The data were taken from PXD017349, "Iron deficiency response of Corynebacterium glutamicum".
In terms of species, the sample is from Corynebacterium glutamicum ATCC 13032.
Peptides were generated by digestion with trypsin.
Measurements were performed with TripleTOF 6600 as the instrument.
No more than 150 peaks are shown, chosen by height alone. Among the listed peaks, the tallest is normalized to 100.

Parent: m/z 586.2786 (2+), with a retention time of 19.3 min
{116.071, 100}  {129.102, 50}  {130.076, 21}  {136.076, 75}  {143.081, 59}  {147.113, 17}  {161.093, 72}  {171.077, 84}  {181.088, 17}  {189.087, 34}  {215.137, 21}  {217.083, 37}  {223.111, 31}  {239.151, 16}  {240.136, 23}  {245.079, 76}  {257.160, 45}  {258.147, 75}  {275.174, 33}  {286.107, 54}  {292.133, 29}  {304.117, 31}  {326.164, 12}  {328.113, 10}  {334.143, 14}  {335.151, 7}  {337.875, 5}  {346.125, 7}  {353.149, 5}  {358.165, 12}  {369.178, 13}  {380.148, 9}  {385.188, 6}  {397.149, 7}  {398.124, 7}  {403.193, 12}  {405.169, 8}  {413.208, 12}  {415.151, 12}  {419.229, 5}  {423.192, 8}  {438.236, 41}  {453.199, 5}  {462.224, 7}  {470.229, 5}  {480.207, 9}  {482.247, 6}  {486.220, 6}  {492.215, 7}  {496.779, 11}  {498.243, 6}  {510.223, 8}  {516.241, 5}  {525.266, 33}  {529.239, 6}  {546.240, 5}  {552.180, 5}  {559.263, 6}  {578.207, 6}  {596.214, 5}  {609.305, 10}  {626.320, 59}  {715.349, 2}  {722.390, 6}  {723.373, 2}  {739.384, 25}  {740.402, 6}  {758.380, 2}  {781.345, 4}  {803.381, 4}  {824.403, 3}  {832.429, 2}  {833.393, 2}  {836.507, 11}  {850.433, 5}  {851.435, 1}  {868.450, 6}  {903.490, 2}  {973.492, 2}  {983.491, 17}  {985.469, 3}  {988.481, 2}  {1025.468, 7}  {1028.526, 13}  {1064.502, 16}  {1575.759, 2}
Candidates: {"STDEITSYQK": "secure"}
Chemical formula: C49H78N12O21 | Theoretical neutral mass: 1170.5404 Da | Error: +1.9 ppm | Intensity explained: 60% | Protein match: ABC-type transporter, periplasmic component (Cgl2461, Q8NMV3) | Location: 162-171 | Protein's organism: Corynebacterium glutamicum | Observed mass: 1170.543 Da | Order not shown by the fragments: S1-T2
Fragment assignments:
171.077  b2-H2O
245.079  internal DE
136.076  Imm-Y
258.147  y2-NH3
161.093  a2
626.320  y5
286.107  b3-H2O
129.102  y1-H2O
257.160  y2-H2O
438.236  y3
217.083  internal TD
189.087  b2
525.266  y4
275.174  y2
304.117  b3
292.133  internal YQ
739.384  y6
147.113  y1
983.491  y8
415.151  b4-H2O
358.165  internal DEI
328.113  internal TDE-H2O
346.125  internal TDE
868.450  y7
850.433  y7-H2O
546.240  b5
851.435  y7-H2O isotope